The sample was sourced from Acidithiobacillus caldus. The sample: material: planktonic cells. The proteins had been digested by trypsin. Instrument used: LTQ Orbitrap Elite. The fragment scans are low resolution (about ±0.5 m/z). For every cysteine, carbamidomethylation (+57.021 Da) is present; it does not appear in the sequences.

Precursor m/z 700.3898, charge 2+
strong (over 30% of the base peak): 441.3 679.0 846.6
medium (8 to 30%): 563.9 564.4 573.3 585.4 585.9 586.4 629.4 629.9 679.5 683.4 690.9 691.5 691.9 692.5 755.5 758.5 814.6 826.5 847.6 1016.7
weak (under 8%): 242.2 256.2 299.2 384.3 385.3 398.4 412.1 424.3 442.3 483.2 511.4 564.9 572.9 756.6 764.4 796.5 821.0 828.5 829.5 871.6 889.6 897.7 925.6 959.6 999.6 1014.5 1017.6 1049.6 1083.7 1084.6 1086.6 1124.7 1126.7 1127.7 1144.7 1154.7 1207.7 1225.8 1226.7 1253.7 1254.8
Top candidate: (carb)-VLQGIPMSRVEK
Confidence: fairly high
Calculated monoisotopic mass: 1398.7653 Da
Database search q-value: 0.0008
Measured neutral mass: 1398.765 Da
Order taken from the database: P6-V10
Matched peaks: 846.6 y7, 441.3 b4, 847.6 y7 isotope, 629.4 y11++, 1016.7 y9, 691.5 parent-H2O++, 563.9 y10-H2O++, 1253.7 b11, 1017.6 y9 isotope, 572.9 y10++, 442.3 b4 isotope, 384.3 b3, 828.5 y7-H2O, 1254.8 b11 isotope, 424.3 b4-NH3, 256.2 b2, 1144.7 y10, 764.4 b7-H2O, 959.6 y8, 1225.8 a11, 1124.7 b10, 1127.7 y10-NH3, 999.6 y9-NH3, 1126.7 y10-H2O